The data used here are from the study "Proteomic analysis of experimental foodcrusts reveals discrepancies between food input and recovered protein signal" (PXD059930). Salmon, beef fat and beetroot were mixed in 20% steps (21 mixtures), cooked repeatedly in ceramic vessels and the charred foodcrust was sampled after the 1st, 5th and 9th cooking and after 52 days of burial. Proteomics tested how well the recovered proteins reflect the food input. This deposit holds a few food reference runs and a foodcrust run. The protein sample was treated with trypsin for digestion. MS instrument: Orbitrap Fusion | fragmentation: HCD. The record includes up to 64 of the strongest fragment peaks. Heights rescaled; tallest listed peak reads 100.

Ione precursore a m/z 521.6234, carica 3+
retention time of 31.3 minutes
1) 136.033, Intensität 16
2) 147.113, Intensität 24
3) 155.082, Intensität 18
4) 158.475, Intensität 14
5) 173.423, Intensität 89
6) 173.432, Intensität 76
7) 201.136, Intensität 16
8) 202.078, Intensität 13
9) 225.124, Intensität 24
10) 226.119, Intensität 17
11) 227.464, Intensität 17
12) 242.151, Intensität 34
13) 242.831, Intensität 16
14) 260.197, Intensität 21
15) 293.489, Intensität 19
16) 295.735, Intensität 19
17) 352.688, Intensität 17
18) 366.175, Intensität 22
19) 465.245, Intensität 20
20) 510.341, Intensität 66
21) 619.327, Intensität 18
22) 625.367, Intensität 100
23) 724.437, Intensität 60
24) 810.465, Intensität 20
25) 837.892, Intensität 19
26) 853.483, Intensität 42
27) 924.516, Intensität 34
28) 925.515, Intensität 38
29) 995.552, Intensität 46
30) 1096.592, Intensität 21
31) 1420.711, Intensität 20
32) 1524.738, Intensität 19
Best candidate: LQGPATAAEVN(deam)HILK, probability 99%
Modified residues: deamidation on N11
Calculated mass: 1561.8464 Da
Precursor error: +1.3 ppm
Matched intensity: 59%
Backbone bonds with an ion: 10 of 14
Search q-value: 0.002
From protein: Glycerol-3-phosphate dehydrogenase [NAD(+)] (LOC100136539, Q98SJ9)
Location: 298-312
Organism: Salmo salar
Measured neutral mass: 1561.848 Da
Labelled peaks: y1 147.113; int(GP) 155.082; b2-NH3 225.124; int(GPA) 226.119; b2 242.151; y2 260.197; int(N(deam)HI) 366.175; int(VN(deam)HI) 465.245; y4 510.341; y5 625.367; y6 724.437; y7 853.483; y8 924.516; y8 13C 925.515; y9 995.552; y10 1096.592